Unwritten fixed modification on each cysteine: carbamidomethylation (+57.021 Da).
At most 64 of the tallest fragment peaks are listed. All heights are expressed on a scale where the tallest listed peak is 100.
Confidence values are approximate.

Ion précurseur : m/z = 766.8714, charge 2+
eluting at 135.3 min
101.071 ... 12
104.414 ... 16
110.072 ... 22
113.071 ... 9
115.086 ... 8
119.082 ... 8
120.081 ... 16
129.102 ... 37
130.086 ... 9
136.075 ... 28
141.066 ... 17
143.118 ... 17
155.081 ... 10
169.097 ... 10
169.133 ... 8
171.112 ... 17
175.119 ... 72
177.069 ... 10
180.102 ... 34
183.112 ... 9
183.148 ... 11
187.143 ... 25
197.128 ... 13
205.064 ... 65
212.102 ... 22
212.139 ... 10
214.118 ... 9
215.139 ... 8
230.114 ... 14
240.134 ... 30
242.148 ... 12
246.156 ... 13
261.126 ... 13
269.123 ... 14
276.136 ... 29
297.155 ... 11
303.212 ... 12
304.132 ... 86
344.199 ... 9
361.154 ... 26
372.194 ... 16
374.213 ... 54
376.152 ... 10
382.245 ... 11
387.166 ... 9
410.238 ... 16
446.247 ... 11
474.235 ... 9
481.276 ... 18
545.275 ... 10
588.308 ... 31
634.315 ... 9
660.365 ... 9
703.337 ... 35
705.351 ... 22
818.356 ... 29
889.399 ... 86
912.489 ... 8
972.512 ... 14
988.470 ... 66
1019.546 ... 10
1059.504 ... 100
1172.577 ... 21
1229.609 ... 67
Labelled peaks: 175.119: y1 +R; 246.156: y2 +A; 374.213: y3 +Q; 588.308: y5 +VD; 703.337: y6 +D; 818.356: y7 +D; 889.399: y8 +A; 988.470: y9 +V; 1059.504: y10 +A; 1229.609: y12 +GL; 205.064: b2 +M(+15.99)G; 304.132: b3 +V; 361.154: b4 +G; 474.235: b5 +L; 545.275: b6 +A; 141.066: b2-CH4SO; 240.134: b3-CH4SO; 297.155: b4-CH4SO; 410.238: b5-CH4SO; 481.276: b6-CH4SO; 177.069: a2; 276.136: a3; 143.118: int. GL-CO; 171.112: int. GL; 214.118: int. GVG; 242.148: int. GLA; 101.071: imm Q
Suggested sequence: M(+15.99)GVGLAVADDVDQAR - 99%
Formula: C62H105N19O24S | Precursor mass error: -1.2 ppm | Intensity explained: 64% | Bond coverage: 12 of 14 | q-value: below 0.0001 | Protein match: Formate-dependent phosphoribosylglycinamide formyltransferase (purT, Q7WEY0) | Location: 376-390 | Taxon: Bordetella bronchiseptica | Stretches of unproven order: M1-G2, V11-D12

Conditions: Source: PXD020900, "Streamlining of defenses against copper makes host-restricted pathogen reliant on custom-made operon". Origin (species): Bordetella bronchiseptica. The sample: material: cells; medium: Stainer-Scholte medium. Enzymatic digestion was performed using trypsin. Source instrument: Q Exactive.